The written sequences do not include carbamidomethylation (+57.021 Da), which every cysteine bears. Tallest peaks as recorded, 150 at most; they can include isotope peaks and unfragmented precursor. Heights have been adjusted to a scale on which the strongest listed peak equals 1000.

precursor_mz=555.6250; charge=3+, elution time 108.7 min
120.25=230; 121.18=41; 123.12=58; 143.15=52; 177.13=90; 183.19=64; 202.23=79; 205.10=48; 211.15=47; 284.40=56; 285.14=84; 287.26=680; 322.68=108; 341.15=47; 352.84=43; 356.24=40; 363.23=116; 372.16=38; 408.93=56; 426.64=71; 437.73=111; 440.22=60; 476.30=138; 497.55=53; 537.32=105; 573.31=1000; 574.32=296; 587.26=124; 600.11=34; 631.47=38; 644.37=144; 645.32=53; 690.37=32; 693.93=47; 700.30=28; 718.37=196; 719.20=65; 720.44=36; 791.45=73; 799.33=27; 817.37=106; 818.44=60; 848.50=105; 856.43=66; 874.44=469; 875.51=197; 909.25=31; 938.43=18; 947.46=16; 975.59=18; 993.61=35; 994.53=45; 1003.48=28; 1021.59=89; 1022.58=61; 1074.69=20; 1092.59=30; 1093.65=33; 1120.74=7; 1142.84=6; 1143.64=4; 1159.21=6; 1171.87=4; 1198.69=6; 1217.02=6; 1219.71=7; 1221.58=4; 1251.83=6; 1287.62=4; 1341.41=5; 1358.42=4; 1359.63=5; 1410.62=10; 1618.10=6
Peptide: [Acetyl]-LHFFMVGFAPLTSR
Estimated probability: 0.85
Error: -0.8 ppm
Bond coverage: 9 of 13
Marked peaks:
| m/z | ion |
|---|---|
| 363.23 | y(3) |
| 476.30 | y(4) |
| 573.31 | y(5) |
| 287.26 | y(5)²⁺ |
| 644.37 | y(6) |
| 322.68 | y(6)²⁺ |
| 791.45 | y(7) |
| 848.50 | y(8) |
| 947.46 | y(9) |
| 440.22 | b(3) |
| 587.26 | b(4) |
| 718.37 | b(5) |
| 817.37 | b(6) |
| 874.44 | b(7) |
| 437.73 | b(7)²⁺ |
| 1021.59 | b(8) |
| 1092.59 | b(9) |
| 285.14 | b(4)-H2O²⁺ |
| 700.30 | b(5)-H2O |
| 799.33 | b(6)-H2O |
| 856.43 | b(7)-H2O |
| 1003.48 | b(8)-H2O |
| 690.37 | a(5) |
| 120.25 | immonium F |
| 574.32 | y(5) M+1 |
| 645.32 | y(6) M+1 |
| 719.20 | b(5) M+1 |
| 818.44 | b(6) M+1 |
| 875.51 | b(7) M+1 |
| 1022.58 | b(8) M+1 |

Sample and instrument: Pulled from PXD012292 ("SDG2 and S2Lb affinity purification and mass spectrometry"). Organism: Arabidopsis thaliana. Proteolytic enzyme: trypsin. Instrument | Orbitrap Fusion. The fragment scans are low resolution (about ±0.5 m/z).